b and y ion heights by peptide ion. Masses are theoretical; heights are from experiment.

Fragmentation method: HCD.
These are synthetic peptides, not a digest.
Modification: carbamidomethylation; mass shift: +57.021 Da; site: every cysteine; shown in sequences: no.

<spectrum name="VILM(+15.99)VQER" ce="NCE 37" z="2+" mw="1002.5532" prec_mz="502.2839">
<productMz>175.119 213.160 304.162 326.244 339.666 396.208 432.220 473.279 531.289 678.324 791.408 904.492</productMz>
<int>0.69 0.60 0.17 0.09 0.03 0.11 0.34 0.06 1.00 0.71 0.91 0.09</int>
<label>"y1" "b2" "y2" "b3" "y5(2+)" "y6(2+)" "y3" "b4" "y4" "y5" "y6" "y7"</label>
</spectrum>

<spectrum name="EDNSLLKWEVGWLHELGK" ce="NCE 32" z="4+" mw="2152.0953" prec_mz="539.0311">
<productMz>147.113 204.134 245.077 292.164 317.218 346.863 348.706 441.745 446.261 470.256 493.751 494.602 519.790 532.296 569.991 583.320 584.311 599.002 637.016 675.358 677.351 696.404 741.399 797.941 882.483 939.505 1038.573 1167.616 1353.695</productMz>
<int>0.23 0.28 0.06 0.25 0.23 0.04 0.23 0.22 0.24 1.00 0.04 0.59 0.83 0.56 0.32 0.88 0.54 0.40 0.07 0.12 0.73 0.57 0.34 0.14 0.17 0.52 0.22 0.07 0.05</int>
<label>"y1" "y2" "b2" "y5(2+)" "y3" "y9(3+)" "y6(2+)" "y7(2+)" "y4" "y8(2+)" "b8(2+)" "y12(3+)" "y9(2+)" "y13(3+)" "y14(3+)" "y5" "y10(2+)" "y15(3+)" "y16(3+)" "y17(3+)" "y11(2+)" "y6" "y12(2+)" "y13(2+)" "y7" "y8" "y9" "y10" "y11"</label>
</spectrum>

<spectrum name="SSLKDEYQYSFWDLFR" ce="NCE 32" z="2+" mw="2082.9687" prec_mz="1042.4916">
<productMz>175.071 175.119 288.155 322.187 416.250 435.271 531.277 550.298 601.272 631.304 660.320 736.378 777.357 823.383 883.446 898.918 951.442 955.460 970.478 998.976 1114.505 1133.542 1201.537 1261.600 1348.606 1424.663 1553.706 1649.712 1668.733 1796.828</productMz>
<int>0.15 0.36 0.06 0.20 0.10 0.90 0.54 0.31 0.02 0.03 0.33 0.32 0.05 0.14 0.32 0.37 0.10 0.13 0.90 0.03 0.05 1.00 0.03 0.79 0.02 0.75 0.44 0.03 0.89 0.12</int>
<label>"b2" "y1" "b3" "y2" "b4" "y3" "b5" "y4" "b10(2+)" "y9(2+)" "b6" "y5" "y11(2+)" "b7" "y6" "y13(2+)" "b8" "y14(2+)" "y7" "y15(2+)" "b9" "y8" "b10" "y9" "b11" "y10" "y11" "b13" "y12" "y13"</label>
</spectrum>

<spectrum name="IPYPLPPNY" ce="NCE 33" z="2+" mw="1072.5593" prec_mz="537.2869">
<productMz>182.081 211.144 374.207 393.177 471.260 490.230 584.344 681.397 892.493</productMz>
<int>1.00 0.19 0.23 0.19 0.35 0.34 0.93 0.18 0.23</int>
<label>"y1" "b2" "b3" "y3" "b4" "y4" "b5" "b6" "b8"</label>
</spectrum>

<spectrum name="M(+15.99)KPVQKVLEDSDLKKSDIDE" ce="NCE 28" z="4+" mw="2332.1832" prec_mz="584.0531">
<productMz>148.060 263.087 276.138 414.244 474.256 575.285 578.632 592.821 686.692 691.042 693.850 697.320 729.384 753.862 803.396 867.444</productMz>
<int>0.62 0.50 0.25 0.12 0.88 0.75 0.25 0.25 1.00 0.12 0.50 0.12 0.38 0.50 0.25 0.12</int>
<label>"y1" "y2" "b2" "b7(2+)" "y8(2+)" "y10(2+)" "y15(3+)" "b10(2+)" "y18(3+)" "b18(3+)" "b12(2+)" "y12(2+)" "b19(3+)" "y13(2+)" "y14(2+)" "y15(2+)"</label>
</spectrum>

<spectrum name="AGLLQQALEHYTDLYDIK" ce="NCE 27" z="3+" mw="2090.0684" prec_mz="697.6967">
<productMz>129.066 147.113 242.150 260.197 355.234 375.224 483.293 531.291 538.287 584.288 611.351 648.809 651.371 682.388 705.351 720.859 740.870 766.398 777.402 804.899 867.446 868.928 916.447 925.470 982.012 1010.523 1030.509 1167.568 1296.611 1409.695 1480.732</productMz>
<int>0.04 0.21 1.00 0.50 0.22 0.08 0.08 0.03 0.06 0.11 0.02 0.08 0.13 0.03 0.15 0.03 0.32 0.05 0.01 0.53 0.14 0.83 0.04 0.82 0.09 0.12 0.13 0.10 0.06 0.03 0.04</int>
<label>"b2" "y1" "b3" "y2" "b4" "y3" "b5" "b10(2+)" "y4" "y9(2+)" "b6" "y10(2+)" "y5" "b7" "y11(2+)" "b13(2+)" "y12(2+)" "y6" "b14(2+)" "y13(2+)" "y7" "y14(2+)" "b16(2+)" "y15(2+)" "y16(2+)" "y17(2+)" "y8" "y9" "y10" "y11" "y12"</label>
</spectrum>

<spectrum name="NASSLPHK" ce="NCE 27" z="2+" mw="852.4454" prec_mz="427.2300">
<productMz>147.113 186.087 273.119 284.172 291.174 334.690 370.208 381.224 494.309 581.341 668.373 707.347 739.410</productMz>
<int>0.07 0.40 0.04 0.05 0.01 0.07 0.13 0.42 0.06 0.26 1.00 0.02 0.13</int>
<label>"y1" "b2" "b3" "y2" "y5(2+)" "y6(2+)" "y7(2+)" "y3" "y4" "y5" "y6" "b7" "y7"</label>
</spectrum>

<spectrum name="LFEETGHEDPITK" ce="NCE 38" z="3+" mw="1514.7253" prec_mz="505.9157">
<productMz>147.113 248.160 261.160 361.245 420.217 448.727 458.297 499.251 563.772 573.324 628.294 701.828 702.367 839.426 896.447 997.495 1058.443 1126.537 1155.495</productMz>
<int>0.44 0.97 0.14 0.06 0.14 0.09 1.00 0.12 0.05 0.10 0.11 0.07 0.15 0.10 0.13 0.12 0.02 0.06 0.05</int>
<label>"y1" "y2" "b2" "y3" "y7(2+)" "y8(2+)" "y4" "y9(2+)" "y10(2+)" "y5" "y11(2+)" "y12(2+)" "y6" "y7" "y8" "y9" "b9" "y10" "b10"</label>
</spectrum>